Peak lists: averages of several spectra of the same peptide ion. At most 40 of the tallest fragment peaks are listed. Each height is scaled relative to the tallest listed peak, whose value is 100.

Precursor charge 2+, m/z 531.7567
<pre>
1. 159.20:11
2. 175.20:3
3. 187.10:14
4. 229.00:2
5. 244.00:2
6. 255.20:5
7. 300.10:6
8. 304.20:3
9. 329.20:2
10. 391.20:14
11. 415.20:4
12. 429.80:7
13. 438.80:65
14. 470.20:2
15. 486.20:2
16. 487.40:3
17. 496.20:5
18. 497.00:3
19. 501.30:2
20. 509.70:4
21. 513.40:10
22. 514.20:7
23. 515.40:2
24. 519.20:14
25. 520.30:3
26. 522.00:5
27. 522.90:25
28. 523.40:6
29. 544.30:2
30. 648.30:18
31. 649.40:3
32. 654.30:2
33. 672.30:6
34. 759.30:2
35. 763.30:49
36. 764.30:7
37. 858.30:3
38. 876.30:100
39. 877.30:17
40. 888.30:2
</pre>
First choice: SVLDEQSER (confidence 99%)
Elemental formula: C42H71N13O19
Monoisotopic mass: 1061.4989 Da
Explained intensity: 85%
Bond coverage: 7 of 8
Protein match: Large ribosomal subunit protein bL19m (img1, Q9UT87)
Peak labels: 876.30 y7; 438.80 y7++; 763.30 y6; 522.90 prec-H2O++; 648.30 y5; 877.30 y7 isotope; 391.20 y3; 519.20 y4; 187.10 b2; 159.20 a2; 764.30 y6 isotope; 300.10 b3; 672.30 b6; 415.20 b4; 304.20 y2; 649.40 y5 isotope; 175.20 y1; 520.30 y4 isotope; 858.30 y7-H2O; 888.30 b8; 501.30 y4-H2O; 654.30 b6-H2O; 544.30 b5; 759.30 b7

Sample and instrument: Source species: Schizosaccharomyces pombe. Frag. method: CID. MS2 resolution: low (0.5 m/z tolerance).